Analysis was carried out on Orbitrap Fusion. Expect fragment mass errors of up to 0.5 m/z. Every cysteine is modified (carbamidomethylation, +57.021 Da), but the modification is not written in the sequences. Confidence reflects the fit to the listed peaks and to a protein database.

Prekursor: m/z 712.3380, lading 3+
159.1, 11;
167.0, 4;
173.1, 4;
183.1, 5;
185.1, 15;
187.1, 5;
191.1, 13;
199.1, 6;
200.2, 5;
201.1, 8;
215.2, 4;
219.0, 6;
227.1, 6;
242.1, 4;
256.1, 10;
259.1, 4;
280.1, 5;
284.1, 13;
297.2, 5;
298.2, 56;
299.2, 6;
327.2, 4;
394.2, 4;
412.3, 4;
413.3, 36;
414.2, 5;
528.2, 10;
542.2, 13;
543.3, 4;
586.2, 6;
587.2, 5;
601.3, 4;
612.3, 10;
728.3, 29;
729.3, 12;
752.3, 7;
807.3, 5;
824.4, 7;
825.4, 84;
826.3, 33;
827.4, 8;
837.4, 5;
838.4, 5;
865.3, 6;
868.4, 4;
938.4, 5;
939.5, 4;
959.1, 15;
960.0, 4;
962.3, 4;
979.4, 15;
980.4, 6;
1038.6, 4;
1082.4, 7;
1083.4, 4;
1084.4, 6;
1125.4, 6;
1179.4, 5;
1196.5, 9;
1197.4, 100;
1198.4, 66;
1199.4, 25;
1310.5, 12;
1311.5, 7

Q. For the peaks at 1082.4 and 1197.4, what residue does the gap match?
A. The gap amounts to 115.0; the matching residue is aspartate (D) at residue mass 115.0.

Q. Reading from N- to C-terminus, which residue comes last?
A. The residue is arginine (R).

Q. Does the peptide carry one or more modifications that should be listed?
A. Yes, report a heavy SILAC label on R5 and a heavy SILAC label on R17.

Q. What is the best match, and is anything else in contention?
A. SMNLR(+10)PEEDDIPWEDLR(+10)
Conf.: 0.99
Could also be: -

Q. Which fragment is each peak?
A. b10 at 1197.4; y6 at 825.4; b10+i at 1198.4; y2 at 298.2; y3 at 413.3; y6+i at 826.3; y5 at 728.3; y1 at 185.1; y15^2 at 959.1; y4 at 542.2; a2 at 191.1; y5+i at 729.3; b11 at 1310.5; imm W at 159.1; b5 at 612.3; b2-H2O at 201.1; b9 at 1082.4; b11+i at 1311.5; b2 at 219.0; y7 at 938.4; y6-H2O at 807.3; b7 at 838.4; y3+i at 414.2; b10-H2O at 1179.4; y2-H2O at 280.1; y4+i at 543.3; y7+i at 939.5; b9+i at 1083.4